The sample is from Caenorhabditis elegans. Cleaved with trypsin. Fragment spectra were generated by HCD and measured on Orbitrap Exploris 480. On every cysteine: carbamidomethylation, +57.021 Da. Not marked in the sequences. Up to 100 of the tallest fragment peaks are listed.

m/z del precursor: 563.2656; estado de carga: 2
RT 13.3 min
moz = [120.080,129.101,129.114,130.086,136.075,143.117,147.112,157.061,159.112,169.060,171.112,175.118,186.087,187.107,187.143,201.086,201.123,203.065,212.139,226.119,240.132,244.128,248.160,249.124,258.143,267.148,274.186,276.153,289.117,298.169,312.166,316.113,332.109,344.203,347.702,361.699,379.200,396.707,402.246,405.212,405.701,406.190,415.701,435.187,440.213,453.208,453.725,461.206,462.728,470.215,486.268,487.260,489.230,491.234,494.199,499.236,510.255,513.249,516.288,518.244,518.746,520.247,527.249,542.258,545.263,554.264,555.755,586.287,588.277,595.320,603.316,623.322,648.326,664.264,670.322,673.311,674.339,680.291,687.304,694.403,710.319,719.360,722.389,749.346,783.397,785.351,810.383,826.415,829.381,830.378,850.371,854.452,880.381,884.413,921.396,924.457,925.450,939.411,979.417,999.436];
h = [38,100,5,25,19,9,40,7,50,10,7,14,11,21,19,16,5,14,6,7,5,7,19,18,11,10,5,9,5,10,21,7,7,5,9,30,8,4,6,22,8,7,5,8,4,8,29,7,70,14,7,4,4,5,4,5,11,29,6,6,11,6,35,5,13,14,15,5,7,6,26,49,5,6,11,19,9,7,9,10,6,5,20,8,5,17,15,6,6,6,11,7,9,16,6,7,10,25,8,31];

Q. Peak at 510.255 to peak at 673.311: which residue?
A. It works out to 163.056, which fits tyrosine (Y) (residue mass 163.063).

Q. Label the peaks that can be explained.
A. 147.112 [y(1)+]; 276.153 [y(2)+]; 510.255 [y(4)+]; 673.311 [y(5)+]; 810.383 [y(6)+]; 939.411 [y(7)+]; 470.215 [y(7)++]; 187.107 [b(2)+]; 453.208 [b(4)+]; 687.304 [b(6)+]; 850.371 [b(7)+]; 979.417 [b(8)+]; 129.101 [y(1)-H2O+]; 130.086 [y(1)-NH3+]; 258.143 [y(2)-H2O+]; 921.396 [y(7)-H2O+]; 461.206 [y(7)-H2O++]; 159.112 [a(2)+]; 554.264 [p-H2O++]; 136.075 [imm(Y)]

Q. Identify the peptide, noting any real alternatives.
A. SVEHYAYEK (very high, 99%)

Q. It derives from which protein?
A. NADAR domain-containing protein (sna-3, Q9GYR5), residues 249 to 257.